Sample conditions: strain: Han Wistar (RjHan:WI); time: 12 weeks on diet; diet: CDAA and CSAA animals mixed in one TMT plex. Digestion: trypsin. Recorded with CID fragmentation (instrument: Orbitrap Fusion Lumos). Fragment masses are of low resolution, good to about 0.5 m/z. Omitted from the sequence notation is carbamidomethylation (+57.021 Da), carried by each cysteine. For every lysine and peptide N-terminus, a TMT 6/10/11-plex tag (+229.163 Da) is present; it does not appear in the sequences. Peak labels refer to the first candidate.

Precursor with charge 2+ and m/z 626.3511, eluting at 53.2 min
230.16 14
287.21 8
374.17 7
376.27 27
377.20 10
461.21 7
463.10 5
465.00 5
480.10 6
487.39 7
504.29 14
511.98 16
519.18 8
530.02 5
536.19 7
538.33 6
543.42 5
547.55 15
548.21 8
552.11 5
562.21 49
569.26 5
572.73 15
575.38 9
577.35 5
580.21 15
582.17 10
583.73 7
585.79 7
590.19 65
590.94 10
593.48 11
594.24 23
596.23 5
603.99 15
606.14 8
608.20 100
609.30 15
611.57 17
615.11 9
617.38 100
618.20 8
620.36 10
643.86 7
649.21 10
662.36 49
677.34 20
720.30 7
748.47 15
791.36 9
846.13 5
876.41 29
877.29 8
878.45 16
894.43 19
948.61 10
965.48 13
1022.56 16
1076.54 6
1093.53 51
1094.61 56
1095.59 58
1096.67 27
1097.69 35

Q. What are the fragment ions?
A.
- y1 +K, 376.27
- y2 +Q, 504.29
- y3 +A, 575.38
- y4 +S, 662.36
- y5 +E, 791.36
- y6 +S, 878.45
- y7 +S, 965.48
- b1 +G, 287.21
- b2 +S, 374.17
- b3 +S, 461.21
- b4 +E, 590.19
- b5 +S, 677.34
- b6 +A, 748.47
- b7 +Q, 876.41
- y2-NH3, 487.39
- a6, 720.30
- precursor-H2O++, 617.38
- y1 iso1, 377.20
- b7 iso1, 877.29

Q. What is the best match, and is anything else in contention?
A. {"GSSESAQK": "very strong"}

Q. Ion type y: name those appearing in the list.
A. y1, y2, y3, y4, y5, y6 and y7.

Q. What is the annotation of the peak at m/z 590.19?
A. The signal at m/z 590.19 is annotated b4: the first 4 residues (GSSE), charge 1+.

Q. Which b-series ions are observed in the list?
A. b1, b2, b3, b4, b5, b6 and b7.